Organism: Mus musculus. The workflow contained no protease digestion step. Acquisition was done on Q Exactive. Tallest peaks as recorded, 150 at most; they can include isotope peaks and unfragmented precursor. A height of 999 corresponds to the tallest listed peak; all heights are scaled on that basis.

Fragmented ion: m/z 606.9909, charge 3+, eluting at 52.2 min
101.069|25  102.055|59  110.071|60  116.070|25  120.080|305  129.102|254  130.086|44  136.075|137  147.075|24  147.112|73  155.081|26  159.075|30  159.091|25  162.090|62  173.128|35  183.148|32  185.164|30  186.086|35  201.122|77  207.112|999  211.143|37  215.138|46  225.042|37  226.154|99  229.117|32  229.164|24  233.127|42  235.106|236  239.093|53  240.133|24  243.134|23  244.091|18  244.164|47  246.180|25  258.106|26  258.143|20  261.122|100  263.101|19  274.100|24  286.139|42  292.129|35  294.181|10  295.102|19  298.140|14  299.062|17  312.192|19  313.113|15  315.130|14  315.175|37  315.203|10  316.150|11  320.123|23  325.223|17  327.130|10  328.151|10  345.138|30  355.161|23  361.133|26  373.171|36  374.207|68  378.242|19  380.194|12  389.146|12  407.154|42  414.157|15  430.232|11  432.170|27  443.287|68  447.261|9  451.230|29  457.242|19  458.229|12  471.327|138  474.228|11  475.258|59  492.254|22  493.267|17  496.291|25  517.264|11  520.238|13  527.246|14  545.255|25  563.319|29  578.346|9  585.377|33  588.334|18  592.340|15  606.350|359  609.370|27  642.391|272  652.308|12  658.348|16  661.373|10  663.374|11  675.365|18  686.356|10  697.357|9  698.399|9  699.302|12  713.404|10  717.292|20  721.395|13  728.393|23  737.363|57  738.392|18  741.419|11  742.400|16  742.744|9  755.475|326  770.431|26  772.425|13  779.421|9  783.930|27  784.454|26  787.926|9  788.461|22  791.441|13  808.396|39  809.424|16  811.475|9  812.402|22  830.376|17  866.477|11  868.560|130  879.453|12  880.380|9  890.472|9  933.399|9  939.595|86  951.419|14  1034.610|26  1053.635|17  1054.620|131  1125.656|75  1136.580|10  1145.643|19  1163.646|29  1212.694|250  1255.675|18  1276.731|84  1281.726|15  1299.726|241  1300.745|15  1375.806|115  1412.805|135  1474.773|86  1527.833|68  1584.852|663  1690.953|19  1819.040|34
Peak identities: 147.112: y1 | 246.180: y2 | 471.327: y4 | 642.391: y6 | 755.475: y7 | 378.242: y7^2+ | 868.560: y8 | 939.595: y9 | 1054.620: y10 | 1125.656: y11 | 1212.694: y12 | 1299.726: y13 | 1412.805: y14 | 1527.833: y15 | 1584.852: y16 | 235.106: b2 | 292.129: b3 | 407.154: b4 | 520.238: b5 | 129.102: y1-18 | 130.086: y1-17 | 698.399: y14-17^2+ | 783.930: y16-18^2+ | 389.146: b4-18 | 933.399: b10-18 | 207.112: a2 | 159.075: int. SA | 173.128: int. LS-28 | 201.122: int. LS | 226.154: int. PK | 229.117: int. DL | 258.106: int. ADA | 286.139: int. GDL | 298.140: int. DLS-18 | 316.150: int. DLS | 320.123: int. FGD | 325.223: int. PKV | 345.138: int. SADA | 361.133: int. SSAD | 373.171: int. GDLS | 120.080: Imm-F
Best match: SFGDLSSADAILGNPKVK (secure, 99%)
Modified residues: none; Monoisotopic mass: 1817.9523 Da; Intensity explained: 61%; Bond coverage: 14 of 17; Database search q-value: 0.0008; From protein: Hemoglobin fetal subunit beta (P02081); Observed mass: 1817.951 Da; Order not fixed by the main ion series: S1-F2, G13-N14, P15-K16